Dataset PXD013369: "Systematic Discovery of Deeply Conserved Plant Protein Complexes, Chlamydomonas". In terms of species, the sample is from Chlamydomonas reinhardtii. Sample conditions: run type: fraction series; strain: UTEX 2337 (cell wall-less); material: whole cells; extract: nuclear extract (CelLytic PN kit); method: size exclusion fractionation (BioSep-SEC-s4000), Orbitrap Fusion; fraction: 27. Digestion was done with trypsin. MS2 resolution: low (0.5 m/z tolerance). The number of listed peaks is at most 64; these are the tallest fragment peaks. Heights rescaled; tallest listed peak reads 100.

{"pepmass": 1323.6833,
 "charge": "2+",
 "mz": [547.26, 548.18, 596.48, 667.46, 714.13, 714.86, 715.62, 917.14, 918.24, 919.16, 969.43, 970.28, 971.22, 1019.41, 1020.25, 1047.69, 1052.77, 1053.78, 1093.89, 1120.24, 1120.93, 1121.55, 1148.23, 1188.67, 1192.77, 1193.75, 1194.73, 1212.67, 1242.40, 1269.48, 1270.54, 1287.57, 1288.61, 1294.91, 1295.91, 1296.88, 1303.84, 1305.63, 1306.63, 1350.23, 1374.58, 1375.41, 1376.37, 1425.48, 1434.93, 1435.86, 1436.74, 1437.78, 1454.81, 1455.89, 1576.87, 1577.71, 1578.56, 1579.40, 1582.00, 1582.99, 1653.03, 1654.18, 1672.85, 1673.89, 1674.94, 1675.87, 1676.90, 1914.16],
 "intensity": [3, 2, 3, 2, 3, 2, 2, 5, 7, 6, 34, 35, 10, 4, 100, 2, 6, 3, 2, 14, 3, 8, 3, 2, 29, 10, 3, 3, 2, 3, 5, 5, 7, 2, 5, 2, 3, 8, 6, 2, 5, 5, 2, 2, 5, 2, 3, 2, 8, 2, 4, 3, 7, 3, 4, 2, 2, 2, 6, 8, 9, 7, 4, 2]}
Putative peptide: LVTGQYATC[+57.0215]AFLEPASGAAAAGPPVVK
Match probability: 90%
Formula: C119H188N30O36S
Error: -0.1 ppm
Intensity explained: 19%
Bond coverage: 7 of 26
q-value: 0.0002
From protein: Regulator of chromosome condensation (CHLRE_08g370900v5, A0A2K3DH76)
Measured neutral mass: 2645.352 Da
Order not fixed by the main ion series: L1-A7, T8-C9, L12-E13, P14-A20, G22-K27
Assigned peaks: y6 at 596.48, y7 at 667.46, b7-H2O at 715.62, b10-H2O at 1047.69, y14 at 1192.77, y14 M+1 at 1193.75, b11 at 1212.67, y15-H2O at 1303.84, y16 at 1434.93, y16 M+1 at 1435.86, b13-H2O at 1436.74, b13 at 1454.81, b13 M+1 at 1455.89, y17 at 1582.00, y17 M+1 at 1582.99, y18 at 1653.03, y18 M+1 at 1654.18, y20 at 1914.16